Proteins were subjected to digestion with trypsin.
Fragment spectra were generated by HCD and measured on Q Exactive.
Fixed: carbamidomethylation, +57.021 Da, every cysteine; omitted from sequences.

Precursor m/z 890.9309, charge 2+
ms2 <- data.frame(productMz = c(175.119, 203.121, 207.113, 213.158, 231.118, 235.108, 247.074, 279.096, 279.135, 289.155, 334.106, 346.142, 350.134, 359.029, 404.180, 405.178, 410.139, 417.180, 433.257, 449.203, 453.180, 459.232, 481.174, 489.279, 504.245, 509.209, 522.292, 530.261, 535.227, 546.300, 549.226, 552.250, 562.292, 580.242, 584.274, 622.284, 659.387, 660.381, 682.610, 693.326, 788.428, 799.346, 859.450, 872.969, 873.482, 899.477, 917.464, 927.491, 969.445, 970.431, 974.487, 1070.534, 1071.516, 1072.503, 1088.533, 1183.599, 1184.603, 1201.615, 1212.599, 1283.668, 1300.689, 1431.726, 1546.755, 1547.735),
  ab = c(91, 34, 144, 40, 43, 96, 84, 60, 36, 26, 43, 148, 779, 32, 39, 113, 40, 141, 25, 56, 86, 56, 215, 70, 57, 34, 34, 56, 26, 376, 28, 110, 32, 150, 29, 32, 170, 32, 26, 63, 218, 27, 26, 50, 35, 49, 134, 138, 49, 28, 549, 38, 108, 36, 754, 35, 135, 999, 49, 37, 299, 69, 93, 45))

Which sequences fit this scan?
AYDMVLNGEEIGGGSIR (near certain)

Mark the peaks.
175.119 is y1 | 489.279 is y5 | 546.300 is y6 | 659.387 is y7 | 788.428 is y8 | 917.464 is y9 | 459.232 is y9²⁺ | 974.487 is y10 | 1088.533 is y11 | 1201.615 is y12 | 1300.689 is y13 | 1431.726 is y14 | 1546.755 is y15 | 235.108 is b2 | 350.134 is b3 | 481.174 is b4 | 580.242 is b5 | 693.326 is b6 | 1070.534 is y11-H2O | 1071.516 is y11-NH3 | 1183.599 is y12-H2O | 1184.603 is y12-NH3 | 1283.668 is y13-NH3 | 207.113 is a2 | 453.180 is a4 | 552.250 is a5 | 203.121 is int(MV-CO) | 213.158 is int(VL) | 231.118 is int(MV) | 247.074 is int(DM) | 279.096 is int(YD) | 346.142 is int(DMV) | 410.139 is int(YDM) | 509.209 is int(YDMV)